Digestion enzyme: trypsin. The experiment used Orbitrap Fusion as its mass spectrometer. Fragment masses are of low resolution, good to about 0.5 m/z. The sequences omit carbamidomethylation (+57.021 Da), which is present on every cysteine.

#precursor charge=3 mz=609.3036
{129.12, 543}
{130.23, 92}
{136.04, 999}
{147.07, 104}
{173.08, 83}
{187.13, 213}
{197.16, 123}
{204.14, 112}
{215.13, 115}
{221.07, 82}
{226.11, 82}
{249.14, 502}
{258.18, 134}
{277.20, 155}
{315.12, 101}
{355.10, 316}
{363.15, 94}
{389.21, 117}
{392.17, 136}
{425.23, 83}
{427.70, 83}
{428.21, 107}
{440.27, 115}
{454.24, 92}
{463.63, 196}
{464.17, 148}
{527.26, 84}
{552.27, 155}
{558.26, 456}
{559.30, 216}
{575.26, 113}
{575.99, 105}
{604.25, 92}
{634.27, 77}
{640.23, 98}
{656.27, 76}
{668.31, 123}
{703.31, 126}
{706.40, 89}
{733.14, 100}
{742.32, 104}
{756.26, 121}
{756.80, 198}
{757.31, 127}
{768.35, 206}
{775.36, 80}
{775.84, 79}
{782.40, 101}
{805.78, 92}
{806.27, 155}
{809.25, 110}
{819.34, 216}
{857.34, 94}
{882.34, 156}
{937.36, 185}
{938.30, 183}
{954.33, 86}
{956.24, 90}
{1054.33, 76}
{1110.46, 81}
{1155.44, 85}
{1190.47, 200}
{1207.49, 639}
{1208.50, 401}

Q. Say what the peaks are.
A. y1 +K (147.07) | y3 +NQ (389.21) | y4 +Y (552.27) | y6 +SE (768.35) | y7 +N (882.34) | y9 +DI (1110.46) | y10 +P (1207.49) | y10^2 (604.25) | y11^2 +K (668.31) | y13^2 +DV (775.36) | b2 +YL (277.20) | b3 +D (392.17) | y1-H2O (129.12) | y2-NH3 (258.18) | a2 (249.14) | imm(Y) (136.04) | y10 isotope (1208.50)

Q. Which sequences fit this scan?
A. YLDVKPDINSEYNQK (confident, 99%)

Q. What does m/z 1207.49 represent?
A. m/z 1207.49 is assigned as y10, that is, the last 10 residues (PDINSEYNQK), charge 1+.

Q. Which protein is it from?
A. Putative flavin-binding monooxygenase (Tery_3824, Q10Y06), residues 428 to 442.

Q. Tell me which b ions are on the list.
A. b2 and b3.